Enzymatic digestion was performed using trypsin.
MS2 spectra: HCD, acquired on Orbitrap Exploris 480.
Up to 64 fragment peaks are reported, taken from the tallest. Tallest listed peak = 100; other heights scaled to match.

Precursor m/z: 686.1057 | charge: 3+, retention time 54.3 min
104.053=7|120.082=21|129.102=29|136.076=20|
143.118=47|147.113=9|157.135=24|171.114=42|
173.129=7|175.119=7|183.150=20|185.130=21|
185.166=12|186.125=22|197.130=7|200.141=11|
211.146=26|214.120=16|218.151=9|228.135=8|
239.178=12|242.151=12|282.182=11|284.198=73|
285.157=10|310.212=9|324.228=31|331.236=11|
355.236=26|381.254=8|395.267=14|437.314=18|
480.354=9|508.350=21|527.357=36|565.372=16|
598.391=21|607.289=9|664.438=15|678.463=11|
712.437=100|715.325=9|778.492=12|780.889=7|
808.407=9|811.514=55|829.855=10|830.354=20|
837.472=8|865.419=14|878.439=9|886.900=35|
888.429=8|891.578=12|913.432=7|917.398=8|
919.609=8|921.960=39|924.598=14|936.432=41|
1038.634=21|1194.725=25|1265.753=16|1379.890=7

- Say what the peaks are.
  147.113 = y1; 218.151 = y2; 331.236 = y3; 527.357 = y5; 598.391 = y6; 712.437 = y7; 811.514 = y8; 924.598 = y9; 1038.634 = y10; 1194.725 = y12; 1265.753 = y13; 171.114 = b2; 284.198 = b3; 355.236 = b4; 565.372 = b6; 678.463 = b7; 919.609 = b10; 129.102 = y1-H2O; 200.141 = y2-H2O; 143.118 = a2; 157.135 = int LA-CO; 183.150 = int PI-CO; 185.130 = int LA; 186.125 = int VN-CO; 197.130 = int PV; 211.146 = int PI; 214.120 = int VN; 228.135 = int NL; 242.151 = int LAG; 282.182 = int LAP; 285.157 = int VNA; 310.212 = int PVI; 324.228 = int PIL; 381.254 = int APVI; 395.267 = int ILAP; 437.314 = int PILL; 508.350 = int PILLA

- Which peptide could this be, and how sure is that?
  GILAPILLAGVNLVNAPVIAK
Match confidence: firm, 99%
Alternatives: none in contention

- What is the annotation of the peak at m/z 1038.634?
  At m/z 1038.634: y10, corresponding to the last 10 residues (NLVNAPVIAK), charge 1+.